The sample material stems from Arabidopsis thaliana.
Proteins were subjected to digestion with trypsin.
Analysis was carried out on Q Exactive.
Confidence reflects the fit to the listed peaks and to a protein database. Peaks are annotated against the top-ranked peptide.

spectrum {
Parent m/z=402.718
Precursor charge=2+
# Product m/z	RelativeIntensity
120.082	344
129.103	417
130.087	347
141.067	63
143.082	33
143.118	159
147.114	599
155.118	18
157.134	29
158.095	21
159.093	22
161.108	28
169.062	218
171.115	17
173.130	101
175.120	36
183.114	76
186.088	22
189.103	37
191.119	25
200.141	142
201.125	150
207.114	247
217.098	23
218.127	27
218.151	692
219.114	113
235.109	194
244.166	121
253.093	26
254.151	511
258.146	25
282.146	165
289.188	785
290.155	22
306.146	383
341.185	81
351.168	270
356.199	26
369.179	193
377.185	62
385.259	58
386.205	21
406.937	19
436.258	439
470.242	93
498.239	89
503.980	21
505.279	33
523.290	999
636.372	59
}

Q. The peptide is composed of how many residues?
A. Residues: 8.

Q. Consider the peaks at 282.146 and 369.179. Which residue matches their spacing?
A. The gap is 87.033, which matches serine (S), residue mass 87.032.

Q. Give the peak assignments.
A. y5 at 523.290 | y3 at 289.188 | y2 at 218.151 | y1 at 147.114 | a3 at 254.151 | y4 at 436.258 | y1-H2O at 129.103 | int SFA at 306.146 | y1-NH3 at 130.087 | Imm-F at 120.082 | b4-H2O at 351.168 | int SF-CO at 207.114 | b2 at 169.062 | int SF at 235.109 | b4 at 369.179 | b3 at 282.146 | int GI-CO at 143.118 | y2-NH3 at 201.125 | y2-H2O at 200.141 | int FA at 219.114 | b5-H2O at 498.239 | a4 at 341.185 | a2 at 141.067 | int SFAA at 377.185 | y6 at 636.372 | y5-H2O at 505.279 | int AA at 143.082 | int GIS at 258.146 | int FA-CO at 191.119 | int SF-H2O at 217.098 | int GI at 171.115

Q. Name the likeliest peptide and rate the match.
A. [-17.0265]-QGISFAAK
Probability correct: 99%

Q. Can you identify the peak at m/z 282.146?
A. The identity of the m/z 282.146 peak is b3: the first 3 residues (QGI), charge 1+.

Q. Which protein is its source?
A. Monodehydroascorbate reductase 1, peroxisomal (MDAR1, Q9LFA3), residues 426 to 433 (other genes whose proteins hold it: 1).

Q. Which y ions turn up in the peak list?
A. y1, y2, y3, y4, y5 and y6.

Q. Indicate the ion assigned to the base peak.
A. Assignment for m/z 523.290: y5, i.e. the last 5 residues (SFAAK), charge 1+.